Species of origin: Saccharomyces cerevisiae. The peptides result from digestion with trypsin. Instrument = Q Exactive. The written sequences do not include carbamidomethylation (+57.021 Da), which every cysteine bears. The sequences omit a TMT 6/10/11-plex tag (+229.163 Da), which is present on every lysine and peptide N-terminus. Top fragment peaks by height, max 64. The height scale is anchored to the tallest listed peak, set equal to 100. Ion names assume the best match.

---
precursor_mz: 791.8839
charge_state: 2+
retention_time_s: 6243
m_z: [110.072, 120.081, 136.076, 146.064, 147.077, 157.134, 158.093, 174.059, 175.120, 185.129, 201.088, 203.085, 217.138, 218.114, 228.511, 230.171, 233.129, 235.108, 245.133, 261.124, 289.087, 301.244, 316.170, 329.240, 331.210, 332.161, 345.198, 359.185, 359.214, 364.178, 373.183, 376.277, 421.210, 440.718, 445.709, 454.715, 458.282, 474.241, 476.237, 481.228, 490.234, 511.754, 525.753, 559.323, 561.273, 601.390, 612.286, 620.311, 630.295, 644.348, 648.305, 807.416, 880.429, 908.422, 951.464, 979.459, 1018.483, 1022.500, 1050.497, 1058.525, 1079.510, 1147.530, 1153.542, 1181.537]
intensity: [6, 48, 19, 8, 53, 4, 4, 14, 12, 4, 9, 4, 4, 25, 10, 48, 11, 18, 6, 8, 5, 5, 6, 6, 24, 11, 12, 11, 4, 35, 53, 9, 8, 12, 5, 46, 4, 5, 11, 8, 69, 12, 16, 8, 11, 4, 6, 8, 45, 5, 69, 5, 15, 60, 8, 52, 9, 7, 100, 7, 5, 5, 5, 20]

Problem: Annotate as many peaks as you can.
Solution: 147.077 -> y1 +Q, 218.114 -> y2 +A, 1022.500 -> y10, 345.198 -> b1 +D, 474.241 -> b2 +E, 561.273 -> b3 +S, 648.305 -> b4 +S, 908.422 -> b6 +PY, 979.459 -> b7 +A, 1050.497 -> b8 +A, 1181.537 -> b9 +M, 201.088 -> y2-NH3, 630.295 -> b4-H2O, 620.311 -> a4, 880.429 -> a6, 951.464 -> a7, 1153.542 -> a9, 157.134 -> int LA-CO, 185.129 -> int LA, 203.085 -> int AM, 217.138 -> int ML-CO, 233.129 -> int PY-CO, 235.108 -> int YA, 245.133 -> int ML, 261.124 -> int PY, 316.170 -> int AML, 332.161 -> int PYA, 136.076 -> Y immonium, 230.171 -> whole tag

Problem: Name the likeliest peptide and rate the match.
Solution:
1) DESSPYAAMLAAQ: high, 99%

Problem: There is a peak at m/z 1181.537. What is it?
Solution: The annotation at m/z 1181.537 is b9, which stands for the first 9 residues (DESSPYAAM), charge 1+.

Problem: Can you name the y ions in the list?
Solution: y1, y2 and y10.

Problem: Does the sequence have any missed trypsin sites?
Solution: No.

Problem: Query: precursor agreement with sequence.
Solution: The calculated m/z comes out at 791.8847, for an error of -1.0 ppm.